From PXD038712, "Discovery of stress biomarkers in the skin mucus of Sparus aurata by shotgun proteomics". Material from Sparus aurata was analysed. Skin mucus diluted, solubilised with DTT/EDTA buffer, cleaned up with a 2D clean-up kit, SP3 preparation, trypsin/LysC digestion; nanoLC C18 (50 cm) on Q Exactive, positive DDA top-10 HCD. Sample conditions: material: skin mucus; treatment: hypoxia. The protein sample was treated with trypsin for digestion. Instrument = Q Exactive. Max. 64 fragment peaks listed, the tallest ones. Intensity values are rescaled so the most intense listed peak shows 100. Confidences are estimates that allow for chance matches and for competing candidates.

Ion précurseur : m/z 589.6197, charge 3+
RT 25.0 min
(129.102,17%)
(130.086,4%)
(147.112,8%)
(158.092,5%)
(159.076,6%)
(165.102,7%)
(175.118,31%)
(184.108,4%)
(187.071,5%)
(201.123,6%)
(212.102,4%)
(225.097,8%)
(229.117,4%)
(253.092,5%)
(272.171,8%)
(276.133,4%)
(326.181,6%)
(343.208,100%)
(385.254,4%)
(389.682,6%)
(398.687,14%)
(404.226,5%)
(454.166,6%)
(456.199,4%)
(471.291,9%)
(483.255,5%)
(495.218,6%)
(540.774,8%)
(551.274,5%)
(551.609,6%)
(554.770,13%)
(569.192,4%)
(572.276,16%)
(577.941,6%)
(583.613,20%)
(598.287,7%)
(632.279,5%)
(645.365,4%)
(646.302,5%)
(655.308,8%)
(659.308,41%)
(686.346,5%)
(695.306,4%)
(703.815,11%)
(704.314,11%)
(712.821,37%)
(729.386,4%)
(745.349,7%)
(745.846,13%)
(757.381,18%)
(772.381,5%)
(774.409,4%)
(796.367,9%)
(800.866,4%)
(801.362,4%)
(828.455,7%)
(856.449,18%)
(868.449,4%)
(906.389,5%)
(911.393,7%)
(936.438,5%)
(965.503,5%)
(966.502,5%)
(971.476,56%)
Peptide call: DALRETAVDHSNDPAR
Reliability: 0.99
Other contenders: none found
Modified residues: none; Molecular formula: C71H115N25O28; Theoretical neutral mass: 1765.8343 Da; Precursor mass error: +1.7 ppm; Intensity explained: 73%; Backbone bonds with an ion: 11 of 15; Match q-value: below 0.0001; Source protein: T-complex protein 1 subunit beta (CCT2, A0A671W8P1); Observed mass: 1765.837 Da
Explained peaks:
(129.102,17%) (unknown)
(130.086,4%) (unknown)
(147.112,8%) (unknown)
(158.092,5%) (y1-NH3)
(159.076,6%) (a2)
(165.102,7%) (unknown)
(175.118,31%) (y1)
(184.108,4%) (unknown)
(187.071,5%) (b2)
(201.123,6%) (unknown)
(212.102,4%) (unknown)
(225.097,8%) (int. HS)
(229.117,4%) (unknown)
(253.092,5%) (int. DH)
(272.171,8%) (unknown)
(276.133,4%) (unknown)
(326.181,6%) (y3-NH3)
(343.208,100%) (y3)
(385.254,4%) (unknown)
(389.682,6%) (y7-H2O 2+)
(398.687,14%) (y7 2+)
(404.226,5%) (unknown)
(454.166,6%) (int. DHSN)
(456.199,4%) (y8 2+)
(471.291,9%) (unknown)
(483.255,5%) (unknown)
(495.218,6%) (unknown)
(540.774,8%) (unknown)
(551.274,5%) (y15 3+)
(551.609,6%) (y15 3+ M+1)
(554.770,13%) (b10 2+)
(569.192,4%) (unknown)
(572.276,16%) (y5)
(577.941,6%) (unknown)
(583.613,20%) (p-H2O 3+)
(598.287,7%) (b11 2+)
(632.279,5%) (unknown)
(645.365,4%) (unknown)
(646.302,5%) (b12-H2O 2+)
(655.308,8%) (b12 2+)
(659.308,41%) (y6)
(686.346,5%) (b6)
(695.306,4%) (unknown)
(703.815,11%) (b13-H2O 2+)
(704.314,11%) (b13-NH3 2+)
(712.821,37%) (b13 2+)
(729.386,4%) (a7)
(745.349,7%) (unknown)
(745.846,13%) (unknown)
(757.381,18%) (b7)
(772.381,5%) (unknown)
(774.409,4%) (unknown)
(796.367,9%) (y7)
(800.866,4%) (unknown)
(801.362,4%) (unknown)
(828.455,7%) (a8)
(856.449,18%) (b8)
(868.449,4%) (unknown)
(906.389,5%) (unknown)
(911.393,7%) (y8)
(936.438,5%) (unknown)
(965.503,5%) (unknown)
(966.502,5%) (unknown)
(971.476,56%) (b9)